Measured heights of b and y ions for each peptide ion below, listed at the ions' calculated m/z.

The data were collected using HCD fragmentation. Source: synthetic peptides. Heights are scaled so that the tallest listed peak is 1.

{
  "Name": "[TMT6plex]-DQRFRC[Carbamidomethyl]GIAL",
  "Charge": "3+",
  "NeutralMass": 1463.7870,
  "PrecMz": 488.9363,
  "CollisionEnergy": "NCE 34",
  "peak_list": [[132.102, 0.110, "y1"], [203.139, 0.080, "y2"], [315.182, 0.020, "b3^2"], [345.197, 0.860, "b1"], [560.806, 1.000, "y9^2"], [575.293, 0.030, "b7^2"], [631.835, 0.030, "b8^2"], [667.353, 0.010, "b9^2"], [836.445, 0.030, "y7"]]
}

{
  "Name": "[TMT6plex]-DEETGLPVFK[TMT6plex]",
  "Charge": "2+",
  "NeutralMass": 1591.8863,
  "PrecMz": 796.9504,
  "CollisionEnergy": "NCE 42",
  "peak_list": [[345.197, 0.750, "b1"], [376.276, 0.770, "y1"], [474.240, 0.480, "b2"], [523.344, 0.690, "y2"], [603.282, 0.490, "b3"], [622.413, 0.100, "y3"], [704.330, 0.320, "b4"], [719.465, 0.730, "y4"], [761.352, 1.000, "b5"], [832.549, 0.040, "y5"], [874.436, 0.480, "b6"], [889.571, 0.060, "y6"], [971.488, 0.050, "b7"], [990.619, 0.030, "y7"], [1070.557, 0.050, "b8"]]
}

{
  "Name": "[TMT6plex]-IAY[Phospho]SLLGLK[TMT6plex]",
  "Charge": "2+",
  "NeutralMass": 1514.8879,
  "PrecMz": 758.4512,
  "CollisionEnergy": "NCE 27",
  "peak_list": [[343.254, 1.000, "b1"], [376.276, 0.910, "y1"], [414.291, 0.210, "b2"], [489.360, 0.250, "y2"], [546.381, 0.690, "y3"], [657.321, 0.120, "b3"], [659.465, 0.200, "y4"], [772.549, 0.120, "y5"], [857.437, 0.220, "b5"], [859.581, 0.140, "y6"], [970.521, 0.340, "b6"], [1027.543, 0.130, "b7"], [1102.611, 0.110, "y7"], [1140.627, 0.250, "b8"], [1173.648, 0.340, "y8"]]
}

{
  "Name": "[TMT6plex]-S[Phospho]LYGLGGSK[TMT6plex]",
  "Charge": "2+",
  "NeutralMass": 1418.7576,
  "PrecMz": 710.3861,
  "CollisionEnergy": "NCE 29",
  "peak_list": [[376.276, 0.280, "y1"], [397.169, 0.770, "b1"], [463.308, 0.150, "y2"], [510.253, 0.070, "b2"], [520.329, 0.300, "y3"], [577.351, 1.000, "y4"], [673.316, 0.510, "b3"], [690.435, 0.330, "y5"], [730.337, 0.190, "b4"], [747.456, 0.970, "y6"], [843.422, 0.310, "b5"], [900.443, 0.080, "b6"], [910.520, 0.570, "y7"], [957.464, 0.050, "b7"], [1023.604, 0.450, "y8"], [1044.496, 0.020, "b8"]]
}

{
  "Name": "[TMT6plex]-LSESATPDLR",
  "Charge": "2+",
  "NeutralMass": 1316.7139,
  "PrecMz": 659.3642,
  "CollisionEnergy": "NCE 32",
  "peak_list": [[175.119, 0.090, "y1"], [288.203, 1.000, "y2"], [343.254, 0.080, "b1"], [430.286, 0.030, "b2"], [500.283, 0.010, "y4"], [559.329, 0.060, "b3"], [646.361, 0.040, "b4"], [717.398, 0.070, "b5"], [759.400, 0.030, "y7"], [818.446, 0.120, "b6"], [888.442, 0.010, "y8"], [975.474, 0.060, "y9"], [1030.525, 0.410, "b8"], [1143.609, 0.020, "b9"]]
}

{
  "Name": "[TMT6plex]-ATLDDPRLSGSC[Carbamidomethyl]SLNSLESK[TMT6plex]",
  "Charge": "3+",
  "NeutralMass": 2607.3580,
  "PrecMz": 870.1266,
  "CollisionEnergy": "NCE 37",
  "peak_list": [[301.207, 0.090, "b1"], [376.276, 0.070, "y1"], [402.255, 0.070, "b2"], [463.308, 0.130, "y2"], [515.339, 0.030, "b3"], [592.350, 0.060, "y3"], [630.366, 0.160, "b4"], [705.434, 0.030, "y4"], [745.393, 0.960, "b5"], [792.466, 0.040, "y5"], [906.509, 0.040, "y6"], [932.493, 1.000, "y15^2"], [1019.593, 0.010, "y7"], [1073.536, 0.010, "b18^2"], [1106.625, 0.010, "y8"]]
}

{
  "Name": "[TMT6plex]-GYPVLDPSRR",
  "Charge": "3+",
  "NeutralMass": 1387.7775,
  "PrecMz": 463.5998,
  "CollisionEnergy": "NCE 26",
  "peak_list": [[175.119, 0.050, "y1"], [258.156, 1.000, "y4^2"], [315.670, 0.020, "y5^2"], [372.212, 0.020, "y6^2"], [450.255, 0.120, "b2"], [515.305, 0.060, "y4"], [607.840, 0.030, "b9^2"], [630.332, 0.030, "y5"], [646.376, 0.100, "b4"], [743.416, 0.010, "y6"], [759.460, 0.020, "b5"], [874.487, 0.340, "b6"]]
}